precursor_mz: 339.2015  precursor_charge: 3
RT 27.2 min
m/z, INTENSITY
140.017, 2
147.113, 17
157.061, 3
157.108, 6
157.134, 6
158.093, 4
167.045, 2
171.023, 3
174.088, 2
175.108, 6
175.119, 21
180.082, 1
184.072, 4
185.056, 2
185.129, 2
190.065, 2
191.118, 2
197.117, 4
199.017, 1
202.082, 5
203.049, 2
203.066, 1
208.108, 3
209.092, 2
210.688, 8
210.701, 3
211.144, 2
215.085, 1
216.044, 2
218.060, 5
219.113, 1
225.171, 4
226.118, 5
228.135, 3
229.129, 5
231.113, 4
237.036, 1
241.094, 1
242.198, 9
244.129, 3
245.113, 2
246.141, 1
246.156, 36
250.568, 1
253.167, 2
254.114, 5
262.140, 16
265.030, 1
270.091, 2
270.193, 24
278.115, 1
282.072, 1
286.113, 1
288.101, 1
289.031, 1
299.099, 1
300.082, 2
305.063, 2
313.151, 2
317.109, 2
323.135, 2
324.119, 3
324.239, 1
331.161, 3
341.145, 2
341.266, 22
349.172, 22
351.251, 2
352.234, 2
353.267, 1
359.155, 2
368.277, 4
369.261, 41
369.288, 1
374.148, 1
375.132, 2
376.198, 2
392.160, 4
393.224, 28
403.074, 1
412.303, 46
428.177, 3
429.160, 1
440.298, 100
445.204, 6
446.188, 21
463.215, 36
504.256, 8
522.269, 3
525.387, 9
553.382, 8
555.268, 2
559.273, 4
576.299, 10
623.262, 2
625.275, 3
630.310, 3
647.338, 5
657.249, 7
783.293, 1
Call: RLVALNSDK
Confidence in the match: near certain, 99%
Elemental formula: C43H78N14O14
Precursor error: +0.5 ppm
Explained intensity: 64%
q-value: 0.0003
Source protein: Corticosteroid-binding globulin (Serpina6, Q06770)
Location: 48-56
Organism: Mus musculus
Measured neutral mass: 1014.583 Da
Residues whose order the peaks leave open: R1-L2
Fragment annotation:
y1 147.113
int AL-CO 157.134
int NS-CO 174.088
int NS-H2O 184.072
int SD-H2O 185.056
int AL 185.129
int NS 202.082
int SD 203.066
int LN 228.135
a2 242.198
y2-H2O 244.129
y2-NH3 245.113
b2-NH3 253.167
y2 262.140
b2 270.193
int NSD-H2O 299.099
int NSD 317.109
y3-H2O 331.161
a3 341.266
y3 349.172
b3-H2O 351.251
b3-NH3 352.234
b3 369.261
a4 412.303
b4 440.298
y4-H2O 445.204
y4-NH3 446.188
y4 463.215
a5 525.387
b5 553.382
y5-NH3 559.273
y5 576.299
y6-NH3 630.310
y6 647.338

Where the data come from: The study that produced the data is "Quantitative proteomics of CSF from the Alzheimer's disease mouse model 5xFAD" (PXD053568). Species of origin: Mus musculus. The study tests how amyloid pathology in the 5xFAD Alzheimer's disease mouse model changes the cerebrospinal fluid proteome, using an improved CSF collection method. CSF from 7-month-old 5xFAD mice and wild-type littermates (n = 5 each) was analysed by label-free LC-MS/MS with both data-dependent and data-independent acquisition. Experimental condition: material: cerebrospinal fluid. The peptides come from proteins digested with trypsin. Instrument = Q Exactive HF; fragmentation = HCD.